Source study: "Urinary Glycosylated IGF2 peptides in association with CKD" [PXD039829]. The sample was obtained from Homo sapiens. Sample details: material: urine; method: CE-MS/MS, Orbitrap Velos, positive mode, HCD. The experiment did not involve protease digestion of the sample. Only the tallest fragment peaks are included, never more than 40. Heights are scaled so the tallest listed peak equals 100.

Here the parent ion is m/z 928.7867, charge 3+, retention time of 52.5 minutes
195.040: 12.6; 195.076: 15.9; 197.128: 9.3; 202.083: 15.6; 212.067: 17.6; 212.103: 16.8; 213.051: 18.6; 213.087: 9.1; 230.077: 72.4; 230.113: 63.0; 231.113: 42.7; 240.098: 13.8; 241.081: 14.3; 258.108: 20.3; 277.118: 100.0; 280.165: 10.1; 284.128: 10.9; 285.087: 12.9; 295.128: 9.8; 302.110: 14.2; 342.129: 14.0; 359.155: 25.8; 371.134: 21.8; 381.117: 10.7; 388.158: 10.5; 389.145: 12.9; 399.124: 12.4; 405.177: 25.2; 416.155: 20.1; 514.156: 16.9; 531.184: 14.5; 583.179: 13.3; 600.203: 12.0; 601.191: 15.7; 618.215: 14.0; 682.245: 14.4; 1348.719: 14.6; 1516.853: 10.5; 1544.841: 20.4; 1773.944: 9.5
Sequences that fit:
- DNWDSVTSTFSKLREQLGPVTQEF [90%]
Modifications: none
Formula: C123H186N32O42
Bonds covered: 6 of 23
From protein: Apolipoprotein A-I (APOA1, P02647)
Location: 72-95
Observed mass: 2783.338 Da
Interpreted peaks: int PV at 197.13, a2 at 202.08, b2-18 at 212.07, int TQ-18 at 212.10, b2-17 at 213.05, b2 at 230.08, int TQ at 230.11, int EQ-18 at 240.10, int EQ at 258.11, y2-18 at 277.12, y2 at 295.13, int TQE at 359.16, int WDS-18 at 371.13, a3 at 388.16, int WDS at 389.15, y3-18 at 405.18, b3 at 416.16, b4-17 at 514.16, b4 at 531.18, b5-18 at 600.20, b5-17 at 601.19, b5 at 618.22, y13 at 1544.84